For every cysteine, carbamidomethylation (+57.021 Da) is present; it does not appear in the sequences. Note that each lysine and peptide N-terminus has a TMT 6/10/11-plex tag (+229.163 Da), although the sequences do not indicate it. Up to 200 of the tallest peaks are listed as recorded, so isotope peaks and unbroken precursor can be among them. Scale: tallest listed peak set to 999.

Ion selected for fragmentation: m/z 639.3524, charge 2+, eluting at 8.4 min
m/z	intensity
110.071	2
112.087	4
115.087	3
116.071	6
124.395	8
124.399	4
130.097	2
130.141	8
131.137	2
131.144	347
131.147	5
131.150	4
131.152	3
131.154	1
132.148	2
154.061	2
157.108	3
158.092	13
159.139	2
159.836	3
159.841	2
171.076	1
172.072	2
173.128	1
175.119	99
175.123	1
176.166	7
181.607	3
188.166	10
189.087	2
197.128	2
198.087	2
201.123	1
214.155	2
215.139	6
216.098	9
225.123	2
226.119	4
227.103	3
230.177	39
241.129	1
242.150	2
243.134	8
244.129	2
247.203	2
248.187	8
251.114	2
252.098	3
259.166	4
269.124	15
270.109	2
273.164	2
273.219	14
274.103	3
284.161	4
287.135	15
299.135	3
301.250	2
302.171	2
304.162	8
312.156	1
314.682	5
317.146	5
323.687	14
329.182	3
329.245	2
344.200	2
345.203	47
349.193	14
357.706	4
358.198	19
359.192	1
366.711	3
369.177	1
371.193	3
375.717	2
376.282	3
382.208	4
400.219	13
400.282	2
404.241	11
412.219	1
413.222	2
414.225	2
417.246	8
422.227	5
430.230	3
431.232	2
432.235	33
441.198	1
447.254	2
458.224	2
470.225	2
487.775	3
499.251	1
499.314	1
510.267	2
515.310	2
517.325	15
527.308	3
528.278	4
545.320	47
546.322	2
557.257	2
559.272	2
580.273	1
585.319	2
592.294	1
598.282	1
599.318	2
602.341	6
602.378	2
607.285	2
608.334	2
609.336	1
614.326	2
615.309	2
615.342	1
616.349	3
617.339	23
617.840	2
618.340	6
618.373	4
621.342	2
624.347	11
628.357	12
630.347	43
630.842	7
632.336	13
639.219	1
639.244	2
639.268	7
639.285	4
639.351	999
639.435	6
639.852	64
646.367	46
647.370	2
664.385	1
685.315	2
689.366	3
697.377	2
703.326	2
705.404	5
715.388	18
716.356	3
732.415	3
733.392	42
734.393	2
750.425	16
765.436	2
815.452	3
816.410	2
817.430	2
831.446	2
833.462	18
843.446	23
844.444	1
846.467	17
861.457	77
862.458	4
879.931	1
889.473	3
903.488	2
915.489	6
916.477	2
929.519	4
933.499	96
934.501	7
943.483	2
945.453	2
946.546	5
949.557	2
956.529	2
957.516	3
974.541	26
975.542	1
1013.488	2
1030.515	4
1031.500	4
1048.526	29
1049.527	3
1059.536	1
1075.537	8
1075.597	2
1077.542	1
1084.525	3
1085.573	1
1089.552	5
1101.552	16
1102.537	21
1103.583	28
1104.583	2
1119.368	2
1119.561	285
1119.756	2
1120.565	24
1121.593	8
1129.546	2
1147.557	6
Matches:
1) DSITSQLER (confidence 99%)
Modified residues: only the fixed ones; Formula: C50[13C]4H93N14[15N]O20; Calculated monoisotopic mass: 1276.6826 Da; Cleavages seen: 8 of 8; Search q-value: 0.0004; Species: Escherichia coli; Cleavage: one end was not made by the enzyme
Fragment ions: immonium R-NH3 at 112.09, reporter at 130.14, reporter at 131.14, reporter at 131.14, reporter at 131.15, reporter at 131.15, y1-H2O at 157.11, y1-NH3 at 158.09, int TS-H2O at 171.08, int SI-CO at 173.13, y1 at 175.12, int TS at 189.09, int IT-H2O at 197.13, int SQ-H2O at 198.09, int SI at 201.12, int QL-CO at 214.16, int IT at 215.14, int SQ at 216.10, int LE-H2O at 225.12, int QL at 242.15, int LE at 243.13, int SIT-H2O at 284.16, y2-NH3 at 287.14, int TSQ-H2O at 299.14, int SIT at 302.17, y2 at 304.16, int TSQ at 317.15, int SQL at 329.18, b1 at 345.20, y6-H2O(2+) at 358.20, int QLE at 371.19, y3-NH3 at 400.22, a2 at 404.24, y3 at 417.25, int ITSQ at 430.23, b2 at 432.24, int SQLE at 458.22, a3 at 517.33, b3-H2O at 527.31, y4-NH3 at 528.28, b3 at 545.32, b3 isotope at 546.32, y5-H2O at 614.33, y5-NH3 at 615.31, b4-H2O at 628.36, p-H2O(2+) at 630.35, y5 at 632.34, p(2+) at 639.35, p(2+) isotope at 639.85, b4 at 646.37, b4 isotope at 647.37, a5 at 705.40, b5-H2O at 715.39, y6-NH3 at 716.36, b5 at 733.39, b5 isotope at 734.39, a6 at 833.46, b6-H2O at 843.45, b6-H2O isotope at 844.44, y7 at 846.47, b6 at 861.46, b6 isotope at 862.46, y8-H2O at 915.49, y8-NH3 at 916.48, y8 at 933.50, y8 isotope at 934.50, a7 at 946.55, b7-H2O at 956.53, b7-NH3 at 957.52, b7 at 974.54, b7 isotope at 975.54, b8-H2O at 1085.57, b8 at 1103.58, b8 isotope at 1104.58

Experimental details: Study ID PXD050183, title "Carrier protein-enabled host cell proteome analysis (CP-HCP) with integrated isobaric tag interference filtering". Sample origin: Escherichia coli. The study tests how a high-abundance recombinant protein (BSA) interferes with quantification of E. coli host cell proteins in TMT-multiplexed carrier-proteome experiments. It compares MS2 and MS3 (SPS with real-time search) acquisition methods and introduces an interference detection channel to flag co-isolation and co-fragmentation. The enzyme used for digestion was trypsin. Run on Orbitrap Fusion, fragmented with HCD.